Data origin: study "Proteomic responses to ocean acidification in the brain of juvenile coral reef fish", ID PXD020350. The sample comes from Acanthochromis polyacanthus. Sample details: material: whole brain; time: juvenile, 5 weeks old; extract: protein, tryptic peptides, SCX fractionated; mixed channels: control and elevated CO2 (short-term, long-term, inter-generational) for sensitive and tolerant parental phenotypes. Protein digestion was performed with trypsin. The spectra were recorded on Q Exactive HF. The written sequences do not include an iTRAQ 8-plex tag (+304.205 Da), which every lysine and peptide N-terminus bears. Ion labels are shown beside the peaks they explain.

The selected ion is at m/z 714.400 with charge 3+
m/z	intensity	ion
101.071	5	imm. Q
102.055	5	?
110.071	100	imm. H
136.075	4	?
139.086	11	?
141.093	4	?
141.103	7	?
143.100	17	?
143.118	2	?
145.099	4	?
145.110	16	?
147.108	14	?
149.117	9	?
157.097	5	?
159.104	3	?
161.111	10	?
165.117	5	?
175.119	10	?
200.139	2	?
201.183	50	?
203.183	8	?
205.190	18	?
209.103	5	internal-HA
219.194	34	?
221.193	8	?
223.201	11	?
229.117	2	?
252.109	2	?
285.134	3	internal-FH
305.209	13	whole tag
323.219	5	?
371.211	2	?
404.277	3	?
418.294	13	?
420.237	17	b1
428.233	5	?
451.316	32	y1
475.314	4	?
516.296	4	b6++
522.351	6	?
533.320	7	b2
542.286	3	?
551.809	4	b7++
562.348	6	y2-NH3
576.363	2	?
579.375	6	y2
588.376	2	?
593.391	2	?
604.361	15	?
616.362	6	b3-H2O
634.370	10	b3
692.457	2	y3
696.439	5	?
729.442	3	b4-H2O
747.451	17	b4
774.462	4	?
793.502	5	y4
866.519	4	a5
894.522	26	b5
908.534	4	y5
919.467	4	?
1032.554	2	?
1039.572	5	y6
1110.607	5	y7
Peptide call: DITLFHAMDTLQK [almost certain]
Modified residues: only the fixed ones | Theoretical neutral mass: 2140.1812 Da | Share of listed intensity explained: 46% | Backbone bonds with an ion: 12 of 12 | Observed mass: 2140.178 Da